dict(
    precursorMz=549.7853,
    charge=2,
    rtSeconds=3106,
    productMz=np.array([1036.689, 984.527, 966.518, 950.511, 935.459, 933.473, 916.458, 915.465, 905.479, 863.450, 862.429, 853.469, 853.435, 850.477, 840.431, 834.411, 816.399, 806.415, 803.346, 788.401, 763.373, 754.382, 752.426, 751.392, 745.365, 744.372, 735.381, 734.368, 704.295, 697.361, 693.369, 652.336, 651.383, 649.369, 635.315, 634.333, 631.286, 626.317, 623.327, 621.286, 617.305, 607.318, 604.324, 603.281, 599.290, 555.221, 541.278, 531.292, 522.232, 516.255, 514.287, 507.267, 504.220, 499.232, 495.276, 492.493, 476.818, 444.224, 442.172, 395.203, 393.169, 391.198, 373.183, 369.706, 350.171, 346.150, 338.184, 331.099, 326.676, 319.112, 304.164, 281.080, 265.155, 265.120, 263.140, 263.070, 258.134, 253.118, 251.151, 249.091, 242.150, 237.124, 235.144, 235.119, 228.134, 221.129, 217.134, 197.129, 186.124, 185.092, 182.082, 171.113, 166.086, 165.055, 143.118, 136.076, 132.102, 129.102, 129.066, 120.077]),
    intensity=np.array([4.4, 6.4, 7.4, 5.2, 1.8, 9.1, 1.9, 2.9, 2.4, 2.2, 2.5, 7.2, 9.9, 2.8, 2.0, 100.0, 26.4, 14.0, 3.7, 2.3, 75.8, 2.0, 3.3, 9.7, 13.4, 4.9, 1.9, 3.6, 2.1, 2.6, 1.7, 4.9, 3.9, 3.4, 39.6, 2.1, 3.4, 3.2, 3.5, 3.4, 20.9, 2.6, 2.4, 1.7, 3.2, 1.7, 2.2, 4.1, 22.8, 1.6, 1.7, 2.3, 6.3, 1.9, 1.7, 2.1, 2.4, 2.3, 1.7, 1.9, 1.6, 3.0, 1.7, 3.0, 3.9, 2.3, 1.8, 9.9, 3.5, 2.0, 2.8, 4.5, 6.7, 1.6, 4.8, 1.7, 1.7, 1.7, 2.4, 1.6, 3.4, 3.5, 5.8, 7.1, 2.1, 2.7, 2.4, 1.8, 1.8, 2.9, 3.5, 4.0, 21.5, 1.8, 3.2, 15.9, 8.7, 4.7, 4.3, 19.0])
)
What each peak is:
y1: 166.086
y2: 265.155
b2: 235.119
b5: 522.232
b6: 635.315
b7: 763.373
b8: 834.411
b9: 933.473
b3-H2O: 346.150
b5-H2O: 504.220
b6-H2O: 617.305
b7-H2O: 745.365
b7-H2O^2+: 373.183
b8-H2O: 816.399
b9-H2O: 915.465
b9-NH3: 916.458
a6: 607.318
a7: 735.381
a8: 806.415
a9: 905.479
internal-AV-CO: 143.118
internal-AV: 171.113
internal-IQ: 242.150
internal-PEASIQ: 626.317
First choice: HPEASIQAVF
Confidence: confident, 99%
Could also be: nothing close
PTMs: none; Calculated mass: 1097.5506 Da; Intensity explained: 58%; Protein match: Nucleoporin NDC1 (NDC1, Q9BTX1); Order not fixed by the main ion series: H1-P2, E3-S5

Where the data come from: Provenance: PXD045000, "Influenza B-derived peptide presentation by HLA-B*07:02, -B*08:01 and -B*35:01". Species of origin: Homo sapiens. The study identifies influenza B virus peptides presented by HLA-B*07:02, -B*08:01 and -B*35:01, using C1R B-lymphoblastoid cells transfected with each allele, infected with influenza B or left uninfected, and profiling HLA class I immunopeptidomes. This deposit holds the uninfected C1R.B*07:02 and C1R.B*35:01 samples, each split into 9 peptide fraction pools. Cryomilled cell lysis, HLA-I immunoaffinity purification with W6/32, acid elution, RP-HPLC fractionation pooled into 9 pools, iRT peptides spiked; DDA LC-MS/MS on Q Exactive Plus. The sample: strain: C1R.B*35:01; material: B-lymphoblastoid cells; genotype: transfected with HLA-B*35:01; treatment: uninfected; extract: HLA class I peptides immunopurified with W6/32 antibody; fraction: pool 2. The experiment did not involve protease digestion of the sample.